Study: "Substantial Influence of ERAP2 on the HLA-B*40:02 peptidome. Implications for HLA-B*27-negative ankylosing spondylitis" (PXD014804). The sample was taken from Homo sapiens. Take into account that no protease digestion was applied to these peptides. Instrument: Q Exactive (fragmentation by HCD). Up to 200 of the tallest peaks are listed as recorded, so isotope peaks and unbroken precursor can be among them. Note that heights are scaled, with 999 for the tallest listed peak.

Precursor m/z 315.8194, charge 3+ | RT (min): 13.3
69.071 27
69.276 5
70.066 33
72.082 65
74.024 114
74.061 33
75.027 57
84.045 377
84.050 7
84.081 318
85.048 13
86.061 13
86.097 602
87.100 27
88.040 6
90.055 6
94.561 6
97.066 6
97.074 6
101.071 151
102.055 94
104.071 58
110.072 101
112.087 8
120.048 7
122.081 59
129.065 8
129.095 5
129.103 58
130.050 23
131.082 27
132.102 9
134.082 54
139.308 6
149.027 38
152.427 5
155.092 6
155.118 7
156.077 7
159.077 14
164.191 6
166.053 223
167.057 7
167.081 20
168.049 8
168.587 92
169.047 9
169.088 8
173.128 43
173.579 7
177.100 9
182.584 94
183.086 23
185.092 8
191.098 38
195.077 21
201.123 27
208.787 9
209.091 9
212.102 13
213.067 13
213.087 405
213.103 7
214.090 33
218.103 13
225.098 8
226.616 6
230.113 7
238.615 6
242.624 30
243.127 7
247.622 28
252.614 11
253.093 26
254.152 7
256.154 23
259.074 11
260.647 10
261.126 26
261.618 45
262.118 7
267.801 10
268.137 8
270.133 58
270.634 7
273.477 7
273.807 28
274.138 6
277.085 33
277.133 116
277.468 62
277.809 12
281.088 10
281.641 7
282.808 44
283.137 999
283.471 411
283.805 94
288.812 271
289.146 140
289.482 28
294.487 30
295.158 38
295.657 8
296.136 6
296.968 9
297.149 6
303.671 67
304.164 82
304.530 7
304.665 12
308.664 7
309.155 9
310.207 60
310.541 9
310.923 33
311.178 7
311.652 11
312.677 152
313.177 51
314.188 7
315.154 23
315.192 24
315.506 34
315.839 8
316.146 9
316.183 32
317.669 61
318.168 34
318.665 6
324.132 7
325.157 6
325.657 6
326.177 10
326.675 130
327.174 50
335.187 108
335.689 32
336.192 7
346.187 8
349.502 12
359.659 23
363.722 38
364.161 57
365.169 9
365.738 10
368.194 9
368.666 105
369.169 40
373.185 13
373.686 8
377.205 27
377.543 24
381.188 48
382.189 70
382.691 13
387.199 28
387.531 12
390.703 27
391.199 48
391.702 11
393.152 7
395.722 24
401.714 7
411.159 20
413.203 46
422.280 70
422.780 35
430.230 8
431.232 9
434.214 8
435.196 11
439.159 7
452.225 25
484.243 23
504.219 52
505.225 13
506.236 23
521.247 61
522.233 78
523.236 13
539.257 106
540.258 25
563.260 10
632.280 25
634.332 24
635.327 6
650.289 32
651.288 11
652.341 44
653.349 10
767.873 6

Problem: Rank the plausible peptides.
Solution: KDHASIQM(ox) [0.99]

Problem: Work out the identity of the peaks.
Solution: {"166.053": "y1", "381.188": "b3", "191.098": "b3^2+", "452.225": "b4", "226.616": "b4^2+", "539.257": "b5", "270.133": "b5^2+", "652.341": "b6", "326.675": "b6^2+", "390.703": "b7^2+", "102.055": "y1-CH4SO", "230.113": "y2-CH4SO", "277.085": "y2-NH3", "430.230": "y4-CH4SO", "364.161": "b3-NH3", "182.584": "b3-NH3^2+", "434.214": "b4-H2O", "435.196": "b4-NH3", "218.103": "b4-NH3^2+", "521.247": "b5-H2O", "522.233": "b5-NH3", "261.126": "b5-H2O^2+", "261.618": "b5-NH3^2+", "634.332": "b6-H2O", "317.669": "b6-H2O^2+", "382.189": "b7-NH3^2+", "294.487": "precursor-CH4SO^3+", "296.136": "int. HAS", "324.132": "int. DHA", "84.045": "imm(Q-NH3)", "84.081": "imm(K-NH3)", "86.097": "imm(L/I)", "88.040": "imm(D)", "101.071": "imm(Q)", "110.072": "imm(H)", "85.048": "imm(Q-NH3) isotope", "87.100": "imm(L/I) isotope", "167.057": "y1 isotope", "183.086": "b3-NH3^2+ isotope", "262.118": "b5-NH3^2+ isotope", "270.634": "b5^2+ isotope", "318.168": "b6-H2O^2+ isotope", "327.174": "b6^2+ isotope", "382.691": "b7-NH3^2+ isotope", "523.236": "b5-NH3 isotope", "540.258": "b5 isotope", "653.349": "b6 isotope"}

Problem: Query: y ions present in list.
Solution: y1.